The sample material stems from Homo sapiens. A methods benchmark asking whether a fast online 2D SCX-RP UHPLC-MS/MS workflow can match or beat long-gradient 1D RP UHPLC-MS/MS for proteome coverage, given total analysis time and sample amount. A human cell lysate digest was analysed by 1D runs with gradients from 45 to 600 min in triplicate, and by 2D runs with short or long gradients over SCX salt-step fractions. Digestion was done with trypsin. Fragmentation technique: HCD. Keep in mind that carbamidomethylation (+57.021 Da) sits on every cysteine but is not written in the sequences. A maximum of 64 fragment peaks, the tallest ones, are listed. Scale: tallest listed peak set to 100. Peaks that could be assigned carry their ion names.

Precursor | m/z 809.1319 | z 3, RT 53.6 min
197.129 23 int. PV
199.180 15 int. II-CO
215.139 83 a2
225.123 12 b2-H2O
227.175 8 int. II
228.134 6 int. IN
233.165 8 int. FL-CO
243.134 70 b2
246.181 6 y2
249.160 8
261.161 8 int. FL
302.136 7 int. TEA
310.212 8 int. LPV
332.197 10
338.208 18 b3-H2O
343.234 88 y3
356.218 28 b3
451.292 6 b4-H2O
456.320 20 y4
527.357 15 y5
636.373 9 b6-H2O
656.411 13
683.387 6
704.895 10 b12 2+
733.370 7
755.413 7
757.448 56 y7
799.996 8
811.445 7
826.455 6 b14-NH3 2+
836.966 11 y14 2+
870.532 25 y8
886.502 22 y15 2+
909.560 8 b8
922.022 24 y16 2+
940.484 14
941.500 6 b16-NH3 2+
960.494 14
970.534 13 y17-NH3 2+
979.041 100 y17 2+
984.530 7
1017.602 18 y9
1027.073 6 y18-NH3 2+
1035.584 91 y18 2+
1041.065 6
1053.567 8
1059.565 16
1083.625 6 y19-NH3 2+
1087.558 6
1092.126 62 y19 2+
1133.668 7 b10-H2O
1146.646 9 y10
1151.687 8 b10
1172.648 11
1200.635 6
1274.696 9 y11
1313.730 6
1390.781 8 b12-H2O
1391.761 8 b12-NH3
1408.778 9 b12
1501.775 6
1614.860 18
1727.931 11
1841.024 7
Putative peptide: EIIINAVRIEQEFLTEALPVK, 99%
Elemental formula: C111H185N27O33 | Precursor error: +4.6 ppm | Explained intensity: 83% | Bonds covered: 16 of 20 | Protein match: Ribonucleoside-diphosphate reductase subunit M2 (RRM2, P31350) | Protein positions: 291-311 | Measured neutral mass: 2424.374 Da | Order not fixed by the main ion series: E1-I2, I9-E10, T15-E16, V20-K21